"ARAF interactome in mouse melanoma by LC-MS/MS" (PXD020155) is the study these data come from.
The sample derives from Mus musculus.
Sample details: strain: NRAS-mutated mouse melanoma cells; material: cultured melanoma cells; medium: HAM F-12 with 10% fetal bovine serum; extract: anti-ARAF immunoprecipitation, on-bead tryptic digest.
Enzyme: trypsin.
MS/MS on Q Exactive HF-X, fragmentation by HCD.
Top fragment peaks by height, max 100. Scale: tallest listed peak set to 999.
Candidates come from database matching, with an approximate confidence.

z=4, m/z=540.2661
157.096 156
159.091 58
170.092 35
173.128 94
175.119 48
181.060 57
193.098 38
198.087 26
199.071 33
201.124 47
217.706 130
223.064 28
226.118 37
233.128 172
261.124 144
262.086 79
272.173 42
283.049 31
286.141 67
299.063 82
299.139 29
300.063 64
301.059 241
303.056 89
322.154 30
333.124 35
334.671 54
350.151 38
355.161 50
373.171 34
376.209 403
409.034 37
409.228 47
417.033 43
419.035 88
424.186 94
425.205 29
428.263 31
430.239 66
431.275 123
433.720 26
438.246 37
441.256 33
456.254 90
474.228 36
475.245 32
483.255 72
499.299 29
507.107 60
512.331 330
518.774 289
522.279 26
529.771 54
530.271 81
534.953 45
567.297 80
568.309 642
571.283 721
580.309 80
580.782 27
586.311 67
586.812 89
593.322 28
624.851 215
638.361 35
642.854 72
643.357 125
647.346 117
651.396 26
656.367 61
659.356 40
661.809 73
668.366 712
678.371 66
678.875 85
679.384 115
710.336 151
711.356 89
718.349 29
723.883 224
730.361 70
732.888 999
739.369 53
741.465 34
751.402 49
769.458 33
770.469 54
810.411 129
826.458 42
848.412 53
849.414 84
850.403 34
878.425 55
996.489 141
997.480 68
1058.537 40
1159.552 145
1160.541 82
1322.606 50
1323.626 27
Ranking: {"REGIDPAPYYWYTDQRK": "99%"}
Calculated monoisotopic mass: 2157.0280 Da; Bond coverage: 10 of 16; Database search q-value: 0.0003; Protein: Asparagine--tRNA ligase, cytoplasmic (Nars1, Q8BP47); Protein's organism: Mus musculus; Observed mass: 2157.035 Da
Interpreted peaks: {"431.275": "y(3)", "647.346": "y(5)", "810.411": "y(6)", "996.489": "y(7)", "1159.552": "y(8)", "1322.606": "y(9)", "661.809": "y(9) 2+", "710.336": "y(10) 2+", "456.254": "b(4)", "571.283": "b(5)", "286.141": "b(5) 2+", "334.671": "b(6) 2+", "739.369": "b(7)", "438.246": "b(4)-H2O", "428.263": "a(4)", "159.091": "imm W"}